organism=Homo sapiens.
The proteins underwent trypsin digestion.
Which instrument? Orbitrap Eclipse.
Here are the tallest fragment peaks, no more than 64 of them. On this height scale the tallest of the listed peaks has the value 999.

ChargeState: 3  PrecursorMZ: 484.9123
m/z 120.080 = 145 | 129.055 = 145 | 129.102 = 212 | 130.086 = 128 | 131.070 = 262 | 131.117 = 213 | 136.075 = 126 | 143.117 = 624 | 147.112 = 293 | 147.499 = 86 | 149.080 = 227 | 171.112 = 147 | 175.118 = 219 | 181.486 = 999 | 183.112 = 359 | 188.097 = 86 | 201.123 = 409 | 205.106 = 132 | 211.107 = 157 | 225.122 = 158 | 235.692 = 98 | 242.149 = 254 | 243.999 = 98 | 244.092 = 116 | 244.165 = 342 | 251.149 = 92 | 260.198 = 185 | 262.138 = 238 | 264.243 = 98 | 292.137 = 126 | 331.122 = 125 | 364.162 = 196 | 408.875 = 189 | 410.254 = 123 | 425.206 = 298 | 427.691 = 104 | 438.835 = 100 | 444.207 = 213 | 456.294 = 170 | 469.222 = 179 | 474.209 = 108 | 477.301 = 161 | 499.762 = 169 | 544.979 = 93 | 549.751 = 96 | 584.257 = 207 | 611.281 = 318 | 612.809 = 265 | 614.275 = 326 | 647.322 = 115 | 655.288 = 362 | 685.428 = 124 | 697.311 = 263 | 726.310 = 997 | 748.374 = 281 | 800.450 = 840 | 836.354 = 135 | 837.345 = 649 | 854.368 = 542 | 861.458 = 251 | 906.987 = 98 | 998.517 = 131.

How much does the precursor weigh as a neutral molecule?
1451.715 Da, obtained as 3 × (m/z − 1.00728).

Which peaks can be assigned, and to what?
mz,ion
129.102,y1-H2O
130.086,y1-NH3
147.112,y1
201.123,a2
211.107,b2-H2O
260.198,y2
408.875,y10+++
499.762,y8++
612.809,y10++
647.322,y5
748.374,y6
861.458,y7
998.517,y8

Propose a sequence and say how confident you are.
* EVPEHITEEELK (0.99)
Looks chimeric with: IQDWYDK/2 at m/z 484.23, with b2 242.149, y2 262.138, y3 425.206, y4 611.281, y5 726.310, y6 854.368